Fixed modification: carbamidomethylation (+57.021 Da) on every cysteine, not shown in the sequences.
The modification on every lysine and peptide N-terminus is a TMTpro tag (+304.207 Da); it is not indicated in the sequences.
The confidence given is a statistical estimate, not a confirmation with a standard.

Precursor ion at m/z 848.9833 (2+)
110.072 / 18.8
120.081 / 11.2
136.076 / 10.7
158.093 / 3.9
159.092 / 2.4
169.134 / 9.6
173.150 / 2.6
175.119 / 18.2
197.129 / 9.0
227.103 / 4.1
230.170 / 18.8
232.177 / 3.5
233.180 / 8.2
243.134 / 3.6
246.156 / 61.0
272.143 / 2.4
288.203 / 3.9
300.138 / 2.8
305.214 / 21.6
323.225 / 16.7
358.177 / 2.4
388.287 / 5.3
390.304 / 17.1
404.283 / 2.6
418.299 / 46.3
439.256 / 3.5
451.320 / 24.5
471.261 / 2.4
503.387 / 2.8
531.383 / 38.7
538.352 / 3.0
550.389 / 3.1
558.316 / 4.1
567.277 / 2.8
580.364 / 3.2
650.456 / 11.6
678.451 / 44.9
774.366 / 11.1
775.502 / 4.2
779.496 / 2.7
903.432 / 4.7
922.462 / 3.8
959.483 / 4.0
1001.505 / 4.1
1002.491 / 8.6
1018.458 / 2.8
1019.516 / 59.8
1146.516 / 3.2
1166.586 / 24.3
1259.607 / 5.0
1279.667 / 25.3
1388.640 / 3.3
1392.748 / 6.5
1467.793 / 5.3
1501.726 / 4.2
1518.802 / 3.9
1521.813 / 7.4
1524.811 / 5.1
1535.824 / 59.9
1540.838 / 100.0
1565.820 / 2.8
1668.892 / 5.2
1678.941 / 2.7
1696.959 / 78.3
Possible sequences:
1. LLFPPYLTSDAR, 0.99
Modified residues: only the fixed ones; Formula: C74[13C]7H126N16[15N]2O21; Precursor mass error: -0.0 ppm; Cleavages seen: 6 of 11; From protein: Ribosomal protein S6 kinase (RPS6KB2, A0A9F5MR22); Precursor neutral mass: 1695.952 Da; Residues the ladder does not order: P5-D10
Fragment ions:
| m/z | ion |
|---|---|
| 175.119 | y1 |
| 246.156 | y2 |
| 922.462 | y8 |
| 1019.516 | y9 |
| 1166.586 | y10 |
| 1279.667 | y11 |
| 418.299 | b1 |
| 531.383 | b2 |
| 678.451 | b3 |
| 775.502 | b4 |
| 158.093 | y1-NH3 |
| 1001.505 | y9-H2O |
| 1002.491 | y9-NH3 |
| 390.304 | a1 |
| 503.387 | a2 |
| 650.456 | a3 |
| 1696.959 | p |
| 358.177 | PPY internal |
| 471.261 | PPYL internal |
| 120.081 | F immonium |
| 136.076 | Y immonium |
| 305.214 | cleaved tag |

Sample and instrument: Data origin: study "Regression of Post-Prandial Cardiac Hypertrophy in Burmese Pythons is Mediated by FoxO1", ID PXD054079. Sampled organism(s): Python bivittatus. Recorded for this sample: material: heart ventricle tissue; mixed: pooled feeding timepoints (TMT multiplex). Protease: trypsin. Instrument = Q Exactive HF-X. Peaks come from MaxQuant's processed lists, in which most multiply charged fragments are given as 1+.